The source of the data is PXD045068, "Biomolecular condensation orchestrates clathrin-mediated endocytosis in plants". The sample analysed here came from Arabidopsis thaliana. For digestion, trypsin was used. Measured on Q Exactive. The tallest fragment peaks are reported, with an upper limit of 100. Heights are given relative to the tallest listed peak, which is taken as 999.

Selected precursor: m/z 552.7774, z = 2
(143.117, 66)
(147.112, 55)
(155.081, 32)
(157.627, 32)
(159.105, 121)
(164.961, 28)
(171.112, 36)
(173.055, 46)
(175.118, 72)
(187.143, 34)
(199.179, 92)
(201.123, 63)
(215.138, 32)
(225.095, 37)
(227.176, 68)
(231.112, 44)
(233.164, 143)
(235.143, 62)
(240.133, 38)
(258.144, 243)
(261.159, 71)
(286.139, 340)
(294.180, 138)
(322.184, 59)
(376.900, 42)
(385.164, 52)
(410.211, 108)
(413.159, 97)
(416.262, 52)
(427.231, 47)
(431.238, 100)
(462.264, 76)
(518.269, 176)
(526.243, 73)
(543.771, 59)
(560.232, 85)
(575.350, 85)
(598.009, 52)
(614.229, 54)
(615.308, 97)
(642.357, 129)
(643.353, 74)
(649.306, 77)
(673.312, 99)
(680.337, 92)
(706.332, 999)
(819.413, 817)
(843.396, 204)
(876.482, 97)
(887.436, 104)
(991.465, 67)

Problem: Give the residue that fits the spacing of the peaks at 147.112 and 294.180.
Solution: The two peaks differ by 147.068; this matches phenylalanine (F), residue mass 147.068.

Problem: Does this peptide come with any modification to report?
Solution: No modifications to list.

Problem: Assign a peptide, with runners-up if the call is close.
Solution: DGILGMSHFK (0.99)

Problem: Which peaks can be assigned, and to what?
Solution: 143.117 = internal GI-CO | 147.112 = y1 | 171.112 = internal GI | 173.055 = b2 | 199.179 = internal IL-CO | 225.095 = internal SH | 227.176 = internal IL | 258.144 = a3 | 286.139 = b3 | 294.180 = y2 | 410.211 = y7++ | 413.159 = internal GMSH | 431.238 = y3 | 518.269 = y4 | 543.771 = precursor-H2O++ | 649.306 = y5 | 706.332 = y6 | 819.413 = y7